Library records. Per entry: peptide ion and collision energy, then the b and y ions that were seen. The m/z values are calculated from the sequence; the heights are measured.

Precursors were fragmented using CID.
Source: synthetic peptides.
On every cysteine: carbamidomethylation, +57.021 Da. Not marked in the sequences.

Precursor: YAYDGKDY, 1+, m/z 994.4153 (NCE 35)
<peaks>
398.1711 → 3 b3+
425.2031 → 6 y3+
482.2245 → 31 y4+
513.1980 → 15 b4+
570.2195 → 10 b5+
597.2515 → 16 y5+
698.3144 → 44 b6+
760.3148 → 38 y6+
813.3414 → 100 b7+
831.3519 → 15 y7+
</peaks>

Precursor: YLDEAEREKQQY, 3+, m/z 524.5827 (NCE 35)
<peaks>
277.1547 → 8 b2+
392.1816 → 1 b3+
503.7274 → 1 b8++
590.7833 → 6 y9++
648.2968 → 100 y10++
695.8335 → 6 b11++
704.8388 → 10 y11++
</peaks>

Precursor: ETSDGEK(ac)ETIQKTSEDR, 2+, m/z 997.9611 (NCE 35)
<peaks>
290.1459 → 4 y2+
419.1885 → 1 y3+
506.2205 → 13 y4+
603.8017 → 1 y10++
607.2682 → 21 y5+
688.8544 → 11 y11++
735.3632 → 28 y6+
753.3757 → 5 y12++
781.8865 → 100 y13++
788.8705 → 2 b14++
789.3261 → 1 b7+
839.4000 → 7 y14++
863.4218 → 31 y7+
882.9160 → 19 y15++
918.3687 → 2 b8+
933.4398 → 18 y16++
976.5058 → 16 y8+
1019.4164 → 2 b9+
1077.5535 → 28 y9+
1132.5005 → 2 b10+
1206.5961 → 20 y10+
1260.5590 → 2 b11+
1376.7017 → 12 y11+
1388.6539 → 3 b12+
1489.7017 → 2 b13+
1562.7656 → 3 y13+
1576.7336 → 1 b14+
1705.7762 → 6 b15+
1820.8032 → 6 b16+
</peaks>

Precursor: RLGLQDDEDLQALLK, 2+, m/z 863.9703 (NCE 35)
<peaks>
260.1969 → 4 y2+
270.1924 → 3 b2+
373.2809 → 9 y3+
400.7475 → 1 y7++
440.2980 → 1 b4+
444.3181 → 10 y4+
464.2302 → 2 b8++
465.2687 → 1 y8++
521.7437 → 5 b9++
522.7822 → 3 y9++
568.3566 → 12 b5+
572.3766 → 4 y5+
578.2856 → 21 b10++
642.3149 → 29 b11++
644.3250 → 1 y11++
677.8335 → 100 b12++
683.3835 → 54 b6+
685.4607 → 49 y6+
700.8670 → 2 y12++
729.3777 → 4 y13++
734.3755 → 17 b13++
785.9198 → 3 y14++
790.9175 → 8 b14++
798.4105 → 88 b7+
800.4876 → 11 y7+
927.4531 → 10 b8+
929.5302 → 30 y8+
1042.4800 → 84 b9+
1044.5571 → 92 y9+
1155.5641 → 16 b10+
1159.5841 → 6 y10+
1283.6227 → 23 b11+
1287.6427 → 2 y11+
1354.6598 → 34 b12+
1400.7268 → 2 y12+
1457.7482 → 4 y13+
1467.7438 → 43 b13+
1570.8323 → 4 y14+
1580.8279 → 38 b14+
</peaks>

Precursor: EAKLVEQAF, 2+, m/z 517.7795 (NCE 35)
<peaks>
166.0863 → 82 y1+
201.0870 → 3 b2+
237.1234 → 53 y2+
329.1819 → 12 b3+
365.1819 → 40 y3+
399.7214 → 10 b7++
417.7396 → 16 y7++
435.2400 → 83 b8++
442.2660 → 6 b4+
453.2582 → 1 y8++
494.2245 → 100 y4+
541.3344 → 55 b5+
593.2930 → 14 y5+
670.3770 → 22 b6+
706.3770 → 14 y6+
798.4356 → 30 b7+
834.4720 → 21 y7+
869.4727 → 74 b8+
</peaks>

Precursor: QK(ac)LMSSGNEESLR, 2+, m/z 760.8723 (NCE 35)
<peaks>
288.2030 → 2 y2+
299.1714 → 9 b2+
375.2350 → 12 y3+
402.6960 → 1 y7++
412.2554 → 10 b3+
504.2776 → 14 y4+
543.2960 → 8 b4+
555.2482 → 3 y10++
573.7584 → 3 b10++
611.7902 → 10 y11++
617.2744 → 1 b11++
630.3279 → 3 b5+
633.3203 → 7 y5+
696.8430 → 6 y12++
717.3600 → 7 b6+
747.3632 → 6 y6+
804.3846 → 34 y7+
888.4244 → 1 b8+
891.4166 → 40 y8+
978.4487 → 100 y9+
1017.4670 → 3 b9+
1109.4891 → 51 y10+
1146.5095 → 2 b10+
1222.5732 → 41 y11+
1346.6256 → 2 b12+
</peaks>

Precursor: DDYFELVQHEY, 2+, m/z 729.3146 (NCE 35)
<peaks>
231.0612 → 2 b2+
311.1237 → 6 y2+
394.1245 → 23 b3+
448.1827 → 42 y3+
459.2218 → 2 y7++
532.7560 → 2 y8++
541.1929 → 19 b4+
574.2563 → 63 b9++
576.2413 → 74 y4+
614.2877 → 11 y9++
638.7776 → 100 b10++
670.2355 → 33 b5+
671.8011 → 25 y10++
675.3097 → 68 y5+
783.3196 → 70 b6+
788.3937 → 42 y6+
882.3880 → 82 b7+
917.4363 → 41 y7+
1010.4465 → 23 b8+
1064.5048 → 25 y8+
1147.5055 → 29 b9+
1227.5681 → 3 y9+
1276.5481 → 28 b10+
</peaks>

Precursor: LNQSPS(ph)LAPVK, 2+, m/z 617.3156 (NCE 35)
<peaks>
228.1343 → 19 b2+
246.1812 → 2 y2+
264.1812 → 1 y5++
343.2340 → 74 y3+
347.6804 → 3 y6++
356.1928 → 35 b3+
396.2068 → 9 y7++
414.2711 → 48 y4+
439.7228 → 2 y8++
443.2249 → 42 b4+
503.7521 → 30 y9++
527.3552 → 8 y5+
540.2776 → 8 b5+
560.7736 → 57 y10++
694.3535 → 24 y6+
707.2760 → 5 b6+
791.4063 → 75 y7+
820.3600 → 11 b7+
878.4383 → 100 y8+
891.3972 → 6 b8+
988.4500 → 6 b9+
1006.4969 → 9 y9+
1087.5183 → 6 b10+
</peaks>

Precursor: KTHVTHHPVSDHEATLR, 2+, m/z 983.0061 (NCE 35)
<peaks>
460.2878 → 5 y4+
466.2773 → 6 b4+
562.7884 → 2 y10++
567.3250 → 5 b5+
631.3178 → 1 y11++
699.8473 → 1 y12++
704.3839 → 14 b6+
726.3893 → 83 y6+
750.3711 → 1 y13++
788.8844 → 2 b14++
841.4427 → 60 b7+
868.4348 → 34 y15++
895.9503 → 2 b16++
918.9586 → 31 y16++
928.4483 → 12 y8+
938.4955 → 1 b8+
1027.5167 → 1 y9+
1037.5640 → 5 b9+
1124.5695 → 100 y10+
1239.6229 → 43 b11+
1261.6284 → 39 y11+
1376.6818 → 2 b12+
1398.6873 → 14 y12+
1499.7350 → 23 y13+
1505.7244 → 5 b13+
</peaks>

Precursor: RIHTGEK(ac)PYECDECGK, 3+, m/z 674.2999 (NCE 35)
<peaks>
270.1924 → 2 b2+
347.6852 → 4 b6++
364.1649 → 6 y3+
384.6362 → 1 y6++
407.2514 → 13 b3+
432.7379 → 100 b7++
481.2643 → 9 b8++
493.2075 → 9 y4+
508.2990 → 6 b4+
530.6891 → 1 y8++
562.7960 → 19 b9++
565.3205 → 5 b5+
579.2155 → 84 y9++
608.2344 → 8 y5+
627.3173 → 30 b10++
664.2683 → 23 y10++
694.3631 → 18 b6+
707.3326 → 5 b11++
757.3004 → 3 y12++
764.8461 → 11 b12++
768.2651 → 29 y6+
807.8242 → 10 y13++
829.3674 → 7 b13++
864.4686 → 76 b7+
876.3536 → 3 y14++
897.3077 → 30 y7+
909.3827 → 8 b14++
932.8956 → 1 y15++
937.8934 → 4 b15++
1060.3710 → 13 y8+
1124.5847 → 2 b9+
1157.4238 → 83 y9+
1327.5293 → 1 y10+
</peaks>

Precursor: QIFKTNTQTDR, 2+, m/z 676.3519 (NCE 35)
<peaks>
242.1499 → 6 b2+
367.6750 → 3 y6++
389.2183 → 12 b3+
391.1936 → 12 y3+
417.2294 → 6 b7++
482.2463 → 25 y8++
517.3133 → 16 b4+
519.2521 → 19 y4+
531.7825 → 6 b9++
555.7805 → 97 y9++
589.2960 → 9 b10++
612.3226 → 97 y10++
618.3610 → 44 b5+
620.2998 → 38 y5+
734.3428 → 47 y6+
833.4516 → 16 b7+
835.3904 → 100 y7+
961.5101 → 9 b8+
963.4854 → 31 y8+
1062.5579 → 6 b9+
1110.5538 → 53 y9+
1177.5848 → 50 b10+
</peaks>

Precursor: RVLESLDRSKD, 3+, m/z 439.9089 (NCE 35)
<peaks>
134.0448 → 7 y1+
249.6554 → 1 b4++
253.1401 → 25 y4++
256.1768 → 8 b2+
262.1397 → 3 y2+
293.1714 → 4 b5++
310.6536 → 5 y5++
349.1718 → 4 y3+
367.1956 → 12 y6++
369.2609 → 36 b3+
407.2269 → 3 b7++
410.7116 → 55 y7++
475.2329 → 1 y8++
485.2774 → 21 b8++
498.3035 → 75 b4+
505.2729 → 9 y4+
528.7935 → 11 b9++
531.7749 → 5 y9++
581.3091 → 5 y10++
585.3355 → 65 b5+
592.8409 → 100 b10++
620.2998 → 41 y5+
698.4196 → 4 b6+
733.3839 → 8 y6+
813.4465 → 17 b7+
820.4159 → 8 y7+
</peaks>

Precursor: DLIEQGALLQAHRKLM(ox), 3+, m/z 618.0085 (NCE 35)
<peaks>
229.1183 → 9 b2+
342.2024 → 7 b3+
450.2476 → 2 y7++
471.2449 → 3 b4+
506.7897 → 3 y8++
563.3334 → 3 y4+
599.3035 → 7 b5+
627.3610 → 14 y11++
691.3903 → 35 y12++
755.9116 → 100 y13++
812.4536 → 75 y14++
843.9861 → 1 b15++
</peaks>